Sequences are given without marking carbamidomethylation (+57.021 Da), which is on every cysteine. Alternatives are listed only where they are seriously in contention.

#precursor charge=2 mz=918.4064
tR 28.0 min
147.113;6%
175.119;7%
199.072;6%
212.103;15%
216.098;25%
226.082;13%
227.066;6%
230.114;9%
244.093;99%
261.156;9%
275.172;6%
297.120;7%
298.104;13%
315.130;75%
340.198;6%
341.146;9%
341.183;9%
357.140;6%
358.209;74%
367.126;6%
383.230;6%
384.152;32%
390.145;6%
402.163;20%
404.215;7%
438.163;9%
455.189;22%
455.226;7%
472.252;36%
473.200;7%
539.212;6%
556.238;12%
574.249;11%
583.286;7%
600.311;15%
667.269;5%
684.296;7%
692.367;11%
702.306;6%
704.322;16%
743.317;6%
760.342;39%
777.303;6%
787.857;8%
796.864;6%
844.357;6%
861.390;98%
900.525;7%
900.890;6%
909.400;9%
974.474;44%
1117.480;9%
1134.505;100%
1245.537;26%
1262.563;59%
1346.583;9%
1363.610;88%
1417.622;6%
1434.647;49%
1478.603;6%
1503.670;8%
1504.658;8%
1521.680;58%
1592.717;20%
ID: NEASATQCITCQNPNK
Reliability: secure, 99%
Modifications: only the fixed ones
Molecular formula: C71H118N24O29S2
Theoretical neutral mass: 1834.7938 Da
Explained intensity: 91%
Observed mass: 1834.798 Da
Marked peaks:
147.113;6% = y1
175.119;7% = none
199.072;6% = none
212.103;15% = internal-NP
216.098;25% = a2
226.082;13% = b2-H2O
227.066;6% = b2-NH3
230.114;9% = internal-TQ
244.093;99% = b2
261.156;9% = y2
275.172;6% = none
297.120;7% = b3-H2O
298.104;13% = b3-NH3
315.130;75% = b3
340.198;6% = y3-H2O
341.146;9% = none
341.183;9% = y3-NH3
357.140;6% = none
358.209;74% = y3
367.126;6% = none
383.230;6% = none
384.152;32% = b4-H2O
390.145;6% = internal-TQC
402.163;20% = b4
404.215;7% = none
438.163;9% = none
455.189;22% = b5-H2O
455.226;7% = y4-NH3
472.252;36% = y4
473.200;7% = b5
539.212;6% = none
556.238;12% = b6-H2O
574.249;11% = b6
583.286;7% = y5-NH3
600.311;15% = y5
667.269;5% = none
684.296;7% = b7-H2O
692.367;11% = none
702.306;6% = b7
704.322;16% = none
743.317;6% = y6-NH3
760.342;39% = y6
777.303;6% = none
787.857;8% = y14-H2O++
796.864;6% = y14++
844.357;6% = y7-NH3
861.390;98% = y7
900.525;7% = none
900.890;6% = none
909.400;9% = parent-H2O++
974.474;44% = y8
1117.480;9% = y9-NH3
1134.505;100% = y9
1245.537;26% = y10-NH3
1262.563;59% = y10
1346.583;9% = y11-NH3
1363.610;88% = y11
1417.622;6% = y12-NH3
1434.647;49% = y12
1478.603;6% = b13
1503.670;8% = y13-H2O
1504.658;8% = y13-NH3
1521.680;58% = y13
1592.717;20% = y14

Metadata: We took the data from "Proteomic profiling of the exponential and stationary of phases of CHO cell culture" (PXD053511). The biological source of the sample is Cricetulus griseus. Sample conditions: strain: CHO-K1GS (non-antibody producing); material: cell pellet; medium: CD FortiCHO with 4 mM L-glutamine; treatment: cycloheximide before harvest; dose: 100 µg/ml for 5 min; time: 96 h (exponential phase). Enzyme used for proteolysis: trypsin. Instrument and fragmentation method: Orbitrap Eclipse, HCD.